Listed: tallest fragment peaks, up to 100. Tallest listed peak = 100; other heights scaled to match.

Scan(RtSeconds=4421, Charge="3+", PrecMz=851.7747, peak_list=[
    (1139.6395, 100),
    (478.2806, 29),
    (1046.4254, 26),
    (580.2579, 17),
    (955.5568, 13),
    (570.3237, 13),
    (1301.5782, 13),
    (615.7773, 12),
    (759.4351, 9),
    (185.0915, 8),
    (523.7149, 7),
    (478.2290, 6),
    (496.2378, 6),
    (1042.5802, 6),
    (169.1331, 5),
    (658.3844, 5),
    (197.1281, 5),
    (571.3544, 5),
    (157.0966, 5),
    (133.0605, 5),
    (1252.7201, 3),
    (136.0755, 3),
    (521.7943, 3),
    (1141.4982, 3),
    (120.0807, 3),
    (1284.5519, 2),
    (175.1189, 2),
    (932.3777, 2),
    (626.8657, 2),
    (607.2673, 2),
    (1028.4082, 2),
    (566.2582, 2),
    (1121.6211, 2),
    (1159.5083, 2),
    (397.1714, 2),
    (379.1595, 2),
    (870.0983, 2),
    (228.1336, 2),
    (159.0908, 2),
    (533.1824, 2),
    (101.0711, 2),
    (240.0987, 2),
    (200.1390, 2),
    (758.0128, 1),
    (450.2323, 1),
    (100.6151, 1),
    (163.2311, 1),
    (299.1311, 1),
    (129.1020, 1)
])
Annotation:
ion	m/z
y1+	175.1189
y5+	571.3544
y6+	658.3844
y7+	759.4351
y9+	955.5568
y9++	478.2806
y10+	1042.5802
y10++	521.7943
y11+	1139.6395
y11++	570.3237
y12+	1252.7201
y12++	626.8657
b9+	932.3777
b10+	1046.4254
b11+	1159.5083
b13+	1301.5782
y11-H2O+	1121.6211
b4-H2O+	397.1714
b5-H2O+	496.2378
b10-H2O+	1028.4082
b11-H2O+	1141.4982
b13-NH3+	1284.5519
internal PS-CO	157.0966
internal PV-CO	169.1331
internal PS	185.0915
internal PV	197.1281
internal NI-CO	200.1390
internal NI	228.1336
Peptide candidates: {"EPTSVSDSENIAAIPSPVTSPVLSR": "good, 90%"}
Mods: none | Precursor error: +2.1 ppm | Cleavages seen: 11 of 24 | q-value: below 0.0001 | Protein match: Phospholipase DDHD1 (Ddhd1, Q80YA3) | Protein positions: 355-379 | Neutral mass: 2552.302 Da | Residues whose order the peaks leave open: E1-E9, P17-V18, P21-S24

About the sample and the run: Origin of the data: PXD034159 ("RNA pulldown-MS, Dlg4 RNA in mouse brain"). Sample source (organism): Mus musculus. Recorded for this sample: material: brain lysate; extract: RNA pulldown eluate (biotin elution). Protease for the digest: trypsin. MS used: Q Exactive HF.